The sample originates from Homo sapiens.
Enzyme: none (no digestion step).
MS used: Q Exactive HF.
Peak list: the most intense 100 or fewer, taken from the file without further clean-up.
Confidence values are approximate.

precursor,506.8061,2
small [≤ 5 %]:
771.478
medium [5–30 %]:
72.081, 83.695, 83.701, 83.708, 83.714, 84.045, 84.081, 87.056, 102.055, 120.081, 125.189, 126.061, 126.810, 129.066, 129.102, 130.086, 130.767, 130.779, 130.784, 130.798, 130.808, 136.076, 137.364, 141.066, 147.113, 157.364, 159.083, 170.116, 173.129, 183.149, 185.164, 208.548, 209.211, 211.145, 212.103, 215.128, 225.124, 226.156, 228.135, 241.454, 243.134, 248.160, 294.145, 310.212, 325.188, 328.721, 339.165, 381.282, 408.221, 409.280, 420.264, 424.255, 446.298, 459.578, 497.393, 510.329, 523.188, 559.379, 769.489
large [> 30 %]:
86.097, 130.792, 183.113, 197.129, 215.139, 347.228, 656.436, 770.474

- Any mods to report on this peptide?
  No, there is none to report.

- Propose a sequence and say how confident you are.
  EINPLVVTK, probability 99%

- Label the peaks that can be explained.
  147.11 → y1
248.16 → y2
347.23 → y3
446.30 → y4
559.38 → y5
656.44 → y6
328.72 → y6(2+)
770.47 → y7
243.13 → b2
129.10 → y1-H2O
130.09 → y1-NH3
225.12 → b2-H2O
339.17 → b3-H2O
102.06 → a1
215.14 → a2
183.15 → internal PL-CO
211.15 → internal PL
212.10 → internal NP
228.14 → internal IN
310.21 → internal PLV
325.19 → internal INP
409.28 → internal PLVV
424.26 → internal NPLV
510.33 → internal PLVVT
72.08 → Imm-V
84.05 → Imm-E-H2O
84.08 → Imm-K-NH3
86.10 → Imm-L/I
87.06 → Imm-N
771.48 → y7 isotope